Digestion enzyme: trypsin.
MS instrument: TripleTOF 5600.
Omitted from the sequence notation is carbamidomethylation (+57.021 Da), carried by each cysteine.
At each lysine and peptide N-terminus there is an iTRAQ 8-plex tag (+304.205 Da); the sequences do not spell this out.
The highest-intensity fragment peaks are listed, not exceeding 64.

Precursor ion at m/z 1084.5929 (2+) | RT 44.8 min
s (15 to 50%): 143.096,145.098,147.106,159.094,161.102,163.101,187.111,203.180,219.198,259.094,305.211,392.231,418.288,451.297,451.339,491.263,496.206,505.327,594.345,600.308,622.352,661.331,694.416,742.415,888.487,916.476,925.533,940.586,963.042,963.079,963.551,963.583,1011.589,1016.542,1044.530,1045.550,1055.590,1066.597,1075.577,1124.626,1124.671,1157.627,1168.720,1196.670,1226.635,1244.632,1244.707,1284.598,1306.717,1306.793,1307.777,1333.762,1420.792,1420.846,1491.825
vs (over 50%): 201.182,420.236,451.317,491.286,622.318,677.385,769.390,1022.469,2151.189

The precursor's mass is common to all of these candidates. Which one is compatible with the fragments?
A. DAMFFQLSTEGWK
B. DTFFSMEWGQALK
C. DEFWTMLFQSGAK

DAMFFQLSTEGWK, candidate A. The counts of b and y ions that match are 9 for A, 2 for B and 2 for C.

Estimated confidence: 0.99
Annotation: 159.094: Imm-W, 305.211: intact tag, 420.236: b1, 451.317: y1, 491.286: b2, 622.318: b3, 677.385: y3-NH3, 694.416: y3, 769.390: b4, 1044.530: b6, 1075.577: precursor-H2O++, 1124.626: y7, 1226.635: b8-H2O, 1244.632: b8